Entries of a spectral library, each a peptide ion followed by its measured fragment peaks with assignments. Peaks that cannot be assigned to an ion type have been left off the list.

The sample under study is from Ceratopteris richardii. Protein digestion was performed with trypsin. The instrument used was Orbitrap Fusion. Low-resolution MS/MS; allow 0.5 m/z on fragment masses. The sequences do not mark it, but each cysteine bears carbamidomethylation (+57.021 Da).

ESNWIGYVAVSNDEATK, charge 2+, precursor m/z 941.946
-----
563.3/37 <y5>
612.1/30 <b5-H2O>
764.2/52 <y7>
765.2/32 <y7 isotope>
833.4/47 <b7-NH3>
845.3/26 <y8-H2O>
931.5/60 <b8-H2O>
1016.7/25 <y10-NH3>
1033.4/66 <y10>
1253.7/100 <y12>
1254.5/32 <y12 isotope>
1366.8/63 <y13>
1552.8/29 <y14>
-----
Estimated confidence: secure, 99%

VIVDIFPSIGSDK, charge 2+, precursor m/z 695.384
-----
213.1/18 <b2>
519.3/21 <y5>
540.4/37 <b5>
589.4/50 <y11++>
703.3/39 <y7>
704.4/15 <y7 isotope>
850.5/100 <y8>
851.6/21 <y8 isotope>
871.4/21 <b8>
963.5/20 <y9>
1177.6/93 <y11>
1178.4/16 <y11 isotope>
-----
Estimated confidence: probable, 95%